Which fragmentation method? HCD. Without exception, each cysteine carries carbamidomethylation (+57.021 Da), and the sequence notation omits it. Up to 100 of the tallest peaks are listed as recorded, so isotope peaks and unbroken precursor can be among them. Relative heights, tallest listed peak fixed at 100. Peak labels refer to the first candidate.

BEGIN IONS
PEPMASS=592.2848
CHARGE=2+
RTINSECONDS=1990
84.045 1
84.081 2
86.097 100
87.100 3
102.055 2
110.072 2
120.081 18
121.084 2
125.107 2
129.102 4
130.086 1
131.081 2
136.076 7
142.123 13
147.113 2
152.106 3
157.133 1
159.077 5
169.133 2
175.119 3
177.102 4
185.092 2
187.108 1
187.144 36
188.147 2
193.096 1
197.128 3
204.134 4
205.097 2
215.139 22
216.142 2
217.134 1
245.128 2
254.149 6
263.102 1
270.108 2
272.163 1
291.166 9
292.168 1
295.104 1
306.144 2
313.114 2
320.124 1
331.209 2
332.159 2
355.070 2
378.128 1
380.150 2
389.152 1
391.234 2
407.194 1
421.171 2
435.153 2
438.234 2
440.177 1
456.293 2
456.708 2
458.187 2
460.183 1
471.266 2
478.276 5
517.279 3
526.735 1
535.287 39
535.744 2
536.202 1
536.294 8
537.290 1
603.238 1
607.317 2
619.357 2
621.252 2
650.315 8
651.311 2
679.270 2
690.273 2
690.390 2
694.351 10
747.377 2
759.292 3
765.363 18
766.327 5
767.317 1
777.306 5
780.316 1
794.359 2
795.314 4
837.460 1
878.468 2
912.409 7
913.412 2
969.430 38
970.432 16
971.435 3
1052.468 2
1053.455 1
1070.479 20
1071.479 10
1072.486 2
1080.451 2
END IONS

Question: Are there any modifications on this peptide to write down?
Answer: No modification to report.

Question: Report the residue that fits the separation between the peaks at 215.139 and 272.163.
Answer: The step is 57.024; glycine (G) has residue mass 57.021 and matches it.

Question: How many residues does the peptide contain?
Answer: 11 residues.

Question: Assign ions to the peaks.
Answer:
147.113,y1
204.134,y2
291.166,y3
438.234,y4
535.287,y5
650.315,y6
912.409,y8
456.708,y8++
969.430,y9
1070.479,y10
535.744,y10++
215.139,b2
272.163,b3
129.102,y1-H2O
130.086,y1-NH3
187.108,y2-NH3
517.279,y5-H2O
1052.468,y10-H2O
1053.455,y10-NH3
526.735,y10-H2O++
197.128,b2-H2O
254.149,b3-H2O
187.144,a2
131.081,internal TG-CO
159.077,internal TG
177.102,internal GF-CO
205.097,internal GF
217.134,internal PF-CO
245.128,internal PF
263.102,internal FD
306.144,internal TGF
320.124,internal GFD
332.159,internal PFS
378.128,internal FDD
421.171,internal TGFD
435.153,internal GFDD
84.081,immonium K-NH3
86.097,immonium L/I
120.081,immonium F
87.100,immonium L/I isotope
121.084,immonium F isotope
188.147,a2 isotope
216.142,b2 isotope
292.168,y3 isotope
536.294,y5 isotope
913.412,y8 isotope
970.432,y9 isotope
971.435,y9 2nd isotope
1071.479,y10 isotope
1072.486,y10 2nd isotope

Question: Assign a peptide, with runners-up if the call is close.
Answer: ITGFDDPFSGK
Est. probability: 99%

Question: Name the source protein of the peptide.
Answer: Desmoplakin (DSP, P15924), residues 2093 to 2103.

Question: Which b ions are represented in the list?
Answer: b2 and b3.

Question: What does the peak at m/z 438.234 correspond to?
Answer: At m/z 438.234: y4, corresponding to the last 4 residues (FSGK), charge 1+.